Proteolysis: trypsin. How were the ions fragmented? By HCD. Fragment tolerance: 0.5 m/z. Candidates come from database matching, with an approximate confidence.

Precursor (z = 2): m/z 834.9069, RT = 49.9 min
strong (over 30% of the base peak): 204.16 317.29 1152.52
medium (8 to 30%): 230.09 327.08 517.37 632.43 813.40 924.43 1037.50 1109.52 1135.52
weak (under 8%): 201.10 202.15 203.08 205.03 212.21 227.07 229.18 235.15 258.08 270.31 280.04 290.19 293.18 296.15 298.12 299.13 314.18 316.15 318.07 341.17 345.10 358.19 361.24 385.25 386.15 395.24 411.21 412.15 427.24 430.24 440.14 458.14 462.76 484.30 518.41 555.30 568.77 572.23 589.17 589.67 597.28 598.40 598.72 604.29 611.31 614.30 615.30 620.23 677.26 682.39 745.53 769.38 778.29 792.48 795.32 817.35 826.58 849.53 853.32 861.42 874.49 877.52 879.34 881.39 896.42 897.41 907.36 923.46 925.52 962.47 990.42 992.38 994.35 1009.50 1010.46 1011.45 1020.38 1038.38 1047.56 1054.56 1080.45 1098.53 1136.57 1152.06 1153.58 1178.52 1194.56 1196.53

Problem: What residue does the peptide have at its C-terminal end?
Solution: The residue is lysine (K).

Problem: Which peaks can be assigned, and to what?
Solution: 204.16 [y(2)], 230.09 [b(1)], 317.29 [y(3)], 430.24 [y(4)], 458.14 [b(3)-H2O], 517.37 [y(5)], 518.41 [y(5) M+1], 632.43 [y(6)], 745.53 [y(7)], 778.29 [b(5)-NH3], 795.32 [b(5)], 907.36 [b(6)-NH3], 924.43 [b(6)], 925.52 [b(6) M+1], 1009.50 [a(7)], 1037.50 [b(7) or y(9)], 1135.52 [b(8)-NH3], 1136.57 [b(8)-NH3 M+1], 1152.52 [b(8)], 1153.58 [b(8) M+1]

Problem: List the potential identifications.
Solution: (carb)-WMDRYEIDSLIGK
Probability: 90%

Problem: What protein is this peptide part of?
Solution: Dual specificity tyrosine-phosphorylation-regulated kinase 1A (DYRK1A, Q13627), residues 155 to 167.

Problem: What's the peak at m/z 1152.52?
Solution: Peak at m/z 1152.52, assigned b(8): the first 8 residues (WMDRYEID), charge 1+.

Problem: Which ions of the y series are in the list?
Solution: y2, y3, y4, y5, y6 and y7.